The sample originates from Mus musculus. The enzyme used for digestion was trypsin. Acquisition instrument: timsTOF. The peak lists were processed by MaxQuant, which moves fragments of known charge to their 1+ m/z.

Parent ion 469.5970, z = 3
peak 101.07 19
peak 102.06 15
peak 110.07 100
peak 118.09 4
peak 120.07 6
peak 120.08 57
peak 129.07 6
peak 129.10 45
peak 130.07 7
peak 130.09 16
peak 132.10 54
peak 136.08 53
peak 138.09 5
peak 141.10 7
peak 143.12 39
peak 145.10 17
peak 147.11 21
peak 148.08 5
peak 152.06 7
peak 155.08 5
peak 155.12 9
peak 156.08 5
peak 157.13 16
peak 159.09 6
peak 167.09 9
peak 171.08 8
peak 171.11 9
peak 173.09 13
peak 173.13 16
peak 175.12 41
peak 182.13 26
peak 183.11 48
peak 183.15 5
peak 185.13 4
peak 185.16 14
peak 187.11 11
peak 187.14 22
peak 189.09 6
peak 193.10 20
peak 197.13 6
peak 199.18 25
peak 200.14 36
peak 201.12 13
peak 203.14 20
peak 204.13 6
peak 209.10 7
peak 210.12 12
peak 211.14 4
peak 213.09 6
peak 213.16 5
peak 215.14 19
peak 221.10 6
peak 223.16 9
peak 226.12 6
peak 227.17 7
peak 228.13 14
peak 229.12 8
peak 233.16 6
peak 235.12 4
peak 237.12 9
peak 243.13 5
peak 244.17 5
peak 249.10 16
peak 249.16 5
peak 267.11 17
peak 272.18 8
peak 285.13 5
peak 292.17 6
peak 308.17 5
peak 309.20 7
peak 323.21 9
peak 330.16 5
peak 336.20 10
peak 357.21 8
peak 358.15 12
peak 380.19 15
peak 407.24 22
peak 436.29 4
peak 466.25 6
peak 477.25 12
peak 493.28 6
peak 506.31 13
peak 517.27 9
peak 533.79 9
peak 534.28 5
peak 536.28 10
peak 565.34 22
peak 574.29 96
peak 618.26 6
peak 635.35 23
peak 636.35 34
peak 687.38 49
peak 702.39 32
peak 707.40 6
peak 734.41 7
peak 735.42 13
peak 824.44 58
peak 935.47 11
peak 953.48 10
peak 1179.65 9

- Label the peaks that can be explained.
  175.12 y(1); 517.27 y(4); 574.29 y(5); 687.38 y(6); 824.44 y(7); 953.48 y(8); 477.25 y(8) 2+; 533.79 y(9) 2+; 1179.65 y(10); 228.13 b(2); 935.47 y(8)-H2O; 210.12 b(2)-H2O; 323.21 b(3)-H2O; 436.29 b(4)-H2O; 565.34 b(5)-H2O; 702.39 b(6)-H2O; 101.07 a(1); 200.14 a(2); 308.17 int HIG; 380.19 int IEH; 493.28 int LIEH; 102.06 imm E; 110.07 imm H

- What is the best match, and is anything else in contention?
  QVLIEHIGNLDR
Confidence in the match: very strong
Other contenders: none

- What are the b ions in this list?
  b2.

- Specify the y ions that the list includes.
  y1, y4, y5, y6, y7, y8, y9 and y10.

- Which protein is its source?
  Clathrin heavy chain 1 (Cltc, Q68FD5), residues 1083 to 1094; the same sequence is also encoded elsewhere (other genes: 1).